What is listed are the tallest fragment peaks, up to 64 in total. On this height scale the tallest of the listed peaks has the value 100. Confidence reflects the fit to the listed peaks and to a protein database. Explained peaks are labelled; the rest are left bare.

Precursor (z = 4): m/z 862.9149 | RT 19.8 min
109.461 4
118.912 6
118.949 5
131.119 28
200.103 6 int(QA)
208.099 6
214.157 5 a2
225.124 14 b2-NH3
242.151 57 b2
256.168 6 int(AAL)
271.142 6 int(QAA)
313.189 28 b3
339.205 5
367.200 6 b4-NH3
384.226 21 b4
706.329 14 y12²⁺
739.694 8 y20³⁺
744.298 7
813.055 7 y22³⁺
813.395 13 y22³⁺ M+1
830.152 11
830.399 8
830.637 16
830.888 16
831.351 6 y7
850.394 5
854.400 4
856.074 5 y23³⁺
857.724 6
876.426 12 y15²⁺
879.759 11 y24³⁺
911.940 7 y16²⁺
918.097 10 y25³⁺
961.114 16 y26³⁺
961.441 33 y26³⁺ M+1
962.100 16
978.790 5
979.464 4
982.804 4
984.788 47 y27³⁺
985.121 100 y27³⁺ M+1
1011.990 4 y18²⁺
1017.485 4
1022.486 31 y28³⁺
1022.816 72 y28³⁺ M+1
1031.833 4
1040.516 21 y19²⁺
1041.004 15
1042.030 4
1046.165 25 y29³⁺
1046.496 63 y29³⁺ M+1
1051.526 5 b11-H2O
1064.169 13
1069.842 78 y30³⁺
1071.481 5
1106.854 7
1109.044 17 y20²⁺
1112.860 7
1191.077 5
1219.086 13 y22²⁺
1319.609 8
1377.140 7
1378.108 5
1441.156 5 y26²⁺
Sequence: IQAALAEDAEGYHGSLAPKDRPTPEPERADED
P(correct): 0.99
Precursor error: +3.7 ppm
Explained intensity: 76%
Backbone bonds with an ion: 16 of 31
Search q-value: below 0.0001
Protein: Uncharacterized protein (C3Y92_13665, A0A4V0YR14)
Residues whose order the peaks leave open: I1-Q2, G11-Y12, S15-L16, P18-D20, R21-E25, P26-D32

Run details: Sample conditions: material: cells; genotype: wild type; treatment: electron donor: ethanol; dose: 20 mM; medium: sulfate basal medium with cobalt and vitamin B12; time: mid-exponential phase. Proteolysis was carried out with trypsin. Instrument: Orbitrap Exploris 480, HCD.